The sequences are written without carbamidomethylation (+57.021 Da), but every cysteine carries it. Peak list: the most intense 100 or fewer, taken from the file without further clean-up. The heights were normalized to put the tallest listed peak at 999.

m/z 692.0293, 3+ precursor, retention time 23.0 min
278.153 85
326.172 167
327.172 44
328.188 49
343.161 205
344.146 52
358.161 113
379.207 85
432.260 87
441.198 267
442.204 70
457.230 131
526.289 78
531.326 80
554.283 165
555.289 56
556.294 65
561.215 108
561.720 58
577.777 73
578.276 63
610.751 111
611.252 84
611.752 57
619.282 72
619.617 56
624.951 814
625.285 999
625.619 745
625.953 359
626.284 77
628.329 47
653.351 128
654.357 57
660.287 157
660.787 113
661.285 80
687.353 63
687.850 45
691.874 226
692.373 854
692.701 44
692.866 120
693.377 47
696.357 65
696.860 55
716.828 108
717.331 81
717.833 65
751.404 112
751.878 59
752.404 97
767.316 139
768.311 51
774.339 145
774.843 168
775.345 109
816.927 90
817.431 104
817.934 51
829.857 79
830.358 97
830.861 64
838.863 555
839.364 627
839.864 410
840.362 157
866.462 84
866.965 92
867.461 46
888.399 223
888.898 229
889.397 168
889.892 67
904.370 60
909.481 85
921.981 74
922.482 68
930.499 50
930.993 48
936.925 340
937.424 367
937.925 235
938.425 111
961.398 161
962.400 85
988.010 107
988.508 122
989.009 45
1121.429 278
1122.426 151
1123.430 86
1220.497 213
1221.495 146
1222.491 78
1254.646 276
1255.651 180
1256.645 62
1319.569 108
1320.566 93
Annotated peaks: 432.260 y4, 531.326 y5 +V, 751.404 y7 +GY, 909.481 y9 +GT, 1254.646 y12 +PTF, 696.357 y13^2+ +H, 816.927 y15^2+ +IQ, 866.462 y16^2+ +V, 930.499 y17^2+ +Q, 988.010 y18^2+ +D, 343.161 b3 +VDQ, 687.353 y13-H2O^2+, 751.878 y14-NH3^2+, 921.981 y17-NH3^2+, 687.850 y13-H2O^2+ isotope, 696.860 y13^2+ isotope, 752.404 y7 isotope, 817.431 y15^2+ isotope, 817.934 y15^2+ 2nd isotope, 866.965 y16^2+ isotope, 867.461 y16^2+ 2nd isotope, 922.482 y17-NH3^2+ isotope, 930.993 y17^2+ isotope, 988.508 y18^2+ isotope, 989.009 y18^2+ 2nd isotope, 1255.651 y12 isotope, 1256.645 y12 2nd isotope
Sequence: VDQVIQHPTFGTGYVSAVR
P(correct): 99%
Chemical formula: C93H144N26O28; Calculated monoisotopic mass: 2073.0643 Da; Explained intensity: 16%; Cleavages seen: 10 of 18; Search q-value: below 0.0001; Observed mass: 2073.066 Da; Order taken from the database: I5-Q6, P8-F10, G11-T12, G13-Y14, S16-R19
Probable co-eluting peptide: SLPVEDIVVCGHSNCGAMK (3+), giving 278.153 y2, 526.289 b5, 767.316 y7, 961.398 y9, 1121.429 y10, 1220.497 y11, 1319.569 y12

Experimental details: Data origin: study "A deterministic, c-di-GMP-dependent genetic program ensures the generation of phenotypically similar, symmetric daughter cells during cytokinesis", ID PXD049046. Sample organism: Myxococcus xanthus. Experimental condition: material: cells; treatment: biotin 100 µM and cephalexin 35 µg/ml; time: 4 h; medium: 1% CTT liquid medium; extract: streptavidin enrichment of biotinylated proteins, on-bead tryptic digest. Cleavage enzyme: trypsin. The measurements used Orbitrap Exploris 480 as the mass spectrometer and HCD for fragmentation.